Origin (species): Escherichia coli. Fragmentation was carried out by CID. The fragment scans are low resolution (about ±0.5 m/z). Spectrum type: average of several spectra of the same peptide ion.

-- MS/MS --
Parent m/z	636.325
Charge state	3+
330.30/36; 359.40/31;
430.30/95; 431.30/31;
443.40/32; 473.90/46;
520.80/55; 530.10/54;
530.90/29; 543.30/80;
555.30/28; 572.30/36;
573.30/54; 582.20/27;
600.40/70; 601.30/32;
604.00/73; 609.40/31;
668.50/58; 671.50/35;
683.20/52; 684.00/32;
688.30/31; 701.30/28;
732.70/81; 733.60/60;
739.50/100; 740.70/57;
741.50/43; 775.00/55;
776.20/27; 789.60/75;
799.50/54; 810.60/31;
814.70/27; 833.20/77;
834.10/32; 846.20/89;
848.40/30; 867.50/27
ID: SELIEEM(ox)LM(ox)QQLAALR [secure, 99%]
Molecular formula: C80H139N21O28S2; Theoretical neutral mass: 1905.9540 Da; Backbone bonds with an ion: 13 of 15; From protein: Uncharacterized protein YbfE (ybfE, P0AAU7); Position in protein: 77-92; Organism: Escherichia coli; Residues whose order the peaks leave open: S1-E2, L15-R16
Assigned peaks:
mz,ion
330.30,b3+
359.40,y3+
430.30,y4+
431.30,y4+ isotope
443.40,b4+
473.90,y8++
543.30,y5+
572.30,b5+
604.00,y10++
668.50,y11++
671.50,y6+
701.30,b6+
739.50,b12++
775.00,b13++
789.60,y13++
799.50,y7+
810.60,b14++
846.20,y14++
848.40,b7+